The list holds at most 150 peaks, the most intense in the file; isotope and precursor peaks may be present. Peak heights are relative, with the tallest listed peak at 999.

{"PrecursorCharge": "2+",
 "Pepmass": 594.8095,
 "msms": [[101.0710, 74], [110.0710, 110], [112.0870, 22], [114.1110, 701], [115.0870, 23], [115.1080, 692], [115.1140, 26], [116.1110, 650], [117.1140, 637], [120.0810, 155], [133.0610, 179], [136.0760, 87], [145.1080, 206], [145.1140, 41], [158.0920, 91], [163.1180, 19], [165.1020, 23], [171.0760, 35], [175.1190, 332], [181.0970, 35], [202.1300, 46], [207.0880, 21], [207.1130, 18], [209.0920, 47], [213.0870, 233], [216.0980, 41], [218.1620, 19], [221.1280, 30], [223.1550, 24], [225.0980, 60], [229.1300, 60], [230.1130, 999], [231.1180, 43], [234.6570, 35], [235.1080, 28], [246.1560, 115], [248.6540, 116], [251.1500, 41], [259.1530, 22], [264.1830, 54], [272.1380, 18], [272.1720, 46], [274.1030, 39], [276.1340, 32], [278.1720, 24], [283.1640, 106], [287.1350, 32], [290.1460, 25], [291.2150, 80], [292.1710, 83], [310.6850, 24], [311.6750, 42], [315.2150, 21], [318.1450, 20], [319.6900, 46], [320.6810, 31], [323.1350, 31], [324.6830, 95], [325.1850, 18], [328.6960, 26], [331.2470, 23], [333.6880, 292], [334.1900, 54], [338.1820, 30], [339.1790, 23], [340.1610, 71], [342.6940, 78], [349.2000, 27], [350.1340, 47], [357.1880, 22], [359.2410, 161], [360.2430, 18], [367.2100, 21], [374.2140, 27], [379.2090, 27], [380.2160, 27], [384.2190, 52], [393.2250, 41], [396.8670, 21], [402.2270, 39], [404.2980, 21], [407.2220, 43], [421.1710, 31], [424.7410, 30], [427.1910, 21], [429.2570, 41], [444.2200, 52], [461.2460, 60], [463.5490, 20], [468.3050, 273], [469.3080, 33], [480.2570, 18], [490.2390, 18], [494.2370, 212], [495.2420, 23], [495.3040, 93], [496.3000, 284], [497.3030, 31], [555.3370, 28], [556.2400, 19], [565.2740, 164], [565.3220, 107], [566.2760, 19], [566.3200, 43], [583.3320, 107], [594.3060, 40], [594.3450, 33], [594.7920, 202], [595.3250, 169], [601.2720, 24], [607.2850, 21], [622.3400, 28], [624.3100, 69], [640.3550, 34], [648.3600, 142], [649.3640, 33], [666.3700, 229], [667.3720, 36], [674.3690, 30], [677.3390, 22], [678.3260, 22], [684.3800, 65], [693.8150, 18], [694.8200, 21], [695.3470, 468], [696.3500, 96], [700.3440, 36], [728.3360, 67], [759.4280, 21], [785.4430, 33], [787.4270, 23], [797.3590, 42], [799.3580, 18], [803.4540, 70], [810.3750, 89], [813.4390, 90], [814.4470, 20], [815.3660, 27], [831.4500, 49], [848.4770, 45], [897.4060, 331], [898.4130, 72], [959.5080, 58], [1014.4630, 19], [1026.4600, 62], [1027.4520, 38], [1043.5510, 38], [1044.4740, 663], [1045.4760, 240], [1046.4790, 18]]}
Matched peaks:
mz,ion
133.06,y1 +N
230.11,y2 +P
246.16,b1 +[iTRAQ4plex]-T
359.24,b2 +L
496.30,b3 +H
583.33,b4 +S
292.17,b4²⁺
684.38,b5 +T
342.69,b5²⁺
831.45,b6 +F
959.51,b7 +Q
480.26,b7²⁺
213.09,y2-NH3
340.16,y3-H2O
565.32,b4-H2O
283.16,b4-H2O²⁺
666.37,b5-H2O
333.69,b5-H2O²⁺
813.44,b6-H2O
407.22,b6-H2O²⁺
218.16,a1
331.25,a2
468.31,a3
555.34,a4
803.45,a6
207.09,int. HS-H2O
223.16,int. LH-CO
225.10,int. HS
251.15,int. LH
276.13,int. FQ
338.18,int. LHS
101.07,imm Q
110.07,imm H
120.08,imm F
145.11,whole tag
114.11,reporter ion
115.11,reporter ion
115.11,reporter ion
116.11,reporter ion
117.11,reporter ion
231.12,y2 isotope
334.19,b5-H2O²⁺ isotope
360.24,b2 isotope
469.31,a3 isotope
497.30,b3 isotope
566.32,b4-H2O isotope
667.37,b5-H2O isotope
814.45,b6-H2O isotope
ID: [iTRAQ4plex]-TLHSTFQPN
How sure: 99%
Modifications: an iTRAQ 4-plex tag on the N-terminus; Chemical formula: C50[13C]3H81N14[15N]O16; Matched intensity: 54%; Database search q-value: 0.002; Neutral mass: 1187.604 Da; Peptide ends: one end was not made by the enzyme; Residues whose order the peaks leave open: none

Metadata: This sample is of Mus musculus origin. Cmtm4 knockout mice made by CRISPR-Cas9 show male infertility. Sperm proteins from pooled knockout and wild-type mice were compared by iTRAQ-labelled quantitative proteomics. Conditions of this sample: material: sperm; itraq mix: Cmtm4 knockout and wild type. Digestion: trypsin. Tandem mass spectra were obtained on Q Exactive.